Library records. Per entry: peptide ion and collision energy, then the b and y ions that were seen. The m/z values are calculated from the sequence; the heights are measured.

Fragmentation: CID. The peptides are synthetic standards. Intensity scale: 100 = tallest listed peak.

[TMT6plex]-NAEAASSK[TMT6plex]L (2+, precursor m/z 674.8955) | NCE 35
	344.213: 33% [b1]
	415.250: 27% [b2]
	489.360: 12% [y2]
	503.293: 12% [y8^2]
	544.293: 73% [b3]
	576.392: 22% [y3]
	609.348: 100% [b8^2]
	615.330: 41% [b4]
	663.424: 33% [y4]
	686.367: 20% [b5]
	734.461: 37% [y5]
	773.399: 14% [b6]
	805.498: 59% [y6]
	860.431: 6% [b7]
	934.541: 35% [y7]
	1005.578: 31% [y8]

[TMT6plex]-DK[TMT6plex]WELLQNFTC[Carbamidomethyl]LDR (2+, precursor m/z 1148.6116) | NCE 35
	345.197: 2% [b1]
	563.261: 1% [y4]
	664.308: 3% [y5]
	686.405: 2% [b7^2]
	702.455: 5% [b2]
	743.427: 4% [b8^2]
	811.377: 4% [y6]
	816.961: 3% [b9^2]
	867.485: 2% [b10^2]
	888.534: 6% [b3]
	925.420: 7% [y7]
	947.500: 2% [b11^2]
	976.517: 100% [y13^2]
	1004.042: 2% [b12^2]
	1017.577: 15% [b4]
	1053.478: 11% [y8]
	1061.556: 13% [b13^2]
	1130.661: 17% [b5]
	1166.562: 6% [y9]
	1243.745: 11% [b6]
	1279.646: 15% [y10]
	1371.804: 7% [b7]
	1408.689: 7% [y11]
	1485.847: 5% [b8]
	1594.768: 8% [y12]
	1632.915: 4% [b9]
	1733.963: 3% [b10]
	1952.026: 6% [y13]

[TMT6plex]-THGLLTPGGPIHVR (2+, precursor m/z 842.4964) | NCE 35
	274.187: 2% [y2]
	331.218: 15% [b1]
	368.217: 1% [y7^2]
	411.246: 5% [y3]
	416.743: 1% [y8^2]
	467.267: 2% [y9^2]
	468.277: 19% [b2]
	475.287: 1% [b7^2]
	503.798: 2% [b8^2]
	523.809: 6% [y10^2]
	524.330: 4% [y4]
	525.298: 27% [b3]
	532.309: 4% [b9^2]
	580.835: 1% [b10^2]
	608.862: 3% [y12^2]
	621.383: 6% [y5]
	637.377: 7% [b11^2]
	638.382: 49% [b4]
	677.391: 17% [y13^2]
	678.405: 8% [y6]
	705.906: 33% [b12^2]
	735.426: 10% [y7]
	751.466: 60% [b5]
	755.441: 15% [b13^2]
	832.479: 100% [y8]
	852.514: 11% [b6]
	933.526: 71% [y9]
	949.567: 2% [b7]
	1006.588: 4% [b8]
	1046.611: 49% [y10]
	1063.610: 7% [b9]
	1159.695: 17% [y11]
	1160.662: 9% [b10]
	1216.716: 51% [y12]
	1273.747: 13% [b11]
	1353.775: 36% [y13]
	1410.806: 5% [b12]
	1509.874: 15% [b13]

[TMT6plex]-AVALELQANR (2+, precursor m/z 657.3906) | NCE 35
	289.162: 3% [y2]
	301.207: 39% [b1]
	360.199: 5% [y3]
	400.276: 34% [b2]
	471.313: 41% [b3]
	488.258: 7% [y4]
	584.397: 37% [b4]
	601.342: 69% [y5]
	713.440: 100% [b5]
	730.384: 19% [y6]
	826.524: 27% [b6]
	843.468: 34% [y7]
	914.505: 65% [y8]
	954.582: 20% [b7]
	1013.574: 38% [y9]
	1025.619: 13% [b8]
	1139.662: 14% [b9]

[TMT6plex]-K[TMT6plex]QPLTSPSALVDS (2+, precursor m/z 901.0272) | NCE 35
	557.355: 8% [b6^2]
	587.428: 6% [b1]
	649.398: 17% [b8^2]
	684.916: 41% [b9^2]
	688.351: 6% [y7]
	715.487: 12% [b2]
	741.458: 60% [b10^2]
	775.383: 2% [y8]
	790.992: 30% [b11^2]
	848.506: 100% [b12^2]
	925.624: 6% [b4]
	1026.671: 10% [b5]
	1086.568: 4% [y11]
	1113.703: 14% [b6]
	1297.788: 1% [b8]
	1368.825: 2% [b9]

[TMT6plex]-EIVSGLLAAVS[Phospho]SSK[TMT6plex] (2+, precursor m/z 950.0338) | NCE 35
	359.213: 21% [b1]
	376.276: 47% [y1]
	463.308: 17% [y2]
	472.297: 21% [b2]
	536.286: 1% [y8^2]
	550.340: 47% [y3]
	571.365: 36% [b3]
	592.828: 2% [y9^2]
	621.339: 5% [y10^2]
	658.397: 22% [b4]
	664.855: 4% [y11^2]
	714.389: 6% [y12^2]
	715.419: 18% [b5]
	717.338: 15% [y4]
	770.931: 11% [y13^2]
	816.407: 33% [y5]
	828.503: 100% [b6]
	887.444: 48% [y6]
	941.587: 50% [b7]
	958.481: 9% [y7]
	1012.624: 56% [b8]
	1071.565: 13% [y8]
	1083.661: 51% [b9]
	1182.729: 34% [b10]
	1184.649: 17% [y9]
	1241.670: 8% [y10]
	1328.702: 16% [y11]
	1349.728: 3% [b11]
	1427.771: 10% [y12]
	1523.792: 5% [b13]
	1540.855: 3% [y13]

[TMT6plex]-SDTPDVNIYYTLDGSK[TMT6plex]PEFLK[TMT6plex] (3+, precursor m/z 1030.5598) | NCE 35
	376.276: 12% [y1]
	432.229: 22% [b2]
	489.360: 6% [y2]
	533.277: 6% [b3]
	610.394: 6% [y6^2]
	636.428: 12% [y3]
	653.910: 2% [y7^2]
	682.421: 100% [y8^2]
	739.935: 3% [y9^2]
	745.357: 21% [b5]
	765.471: 1% [y4]
	796.477: 6% [y10^2]
	844.425: 5% [b6]
	847.000: 5% [y11^2]
	862.524: 30% [y5]
	928.532: 5% [y12^2]
	958.468: 7% [b7]
	1010.064: 30% [y13^2]
	1066.606: 2% [y14^2]
	1071.552: 9% [b8]
	1114.578: 19% [b16^2]
	1163.104: 2% [b17^2]
	1219.781: 5% [y6]
	1230.675: 3% [y17^2]
	1234.615: 4% [b9]
	1279.201: 6% [y18^2]
	1363.835: 11% [y8]
	1387.239: 1% [y20^2]
	1397.679: 4% [b10]
	1478.862: 6% [y9]
	1498.726: 1% [b11]
	1591.946: 2% [y10]
	1692.994: 3% [y11]
	1726.837: 23% [b13]
	1870.891: 2% [b15]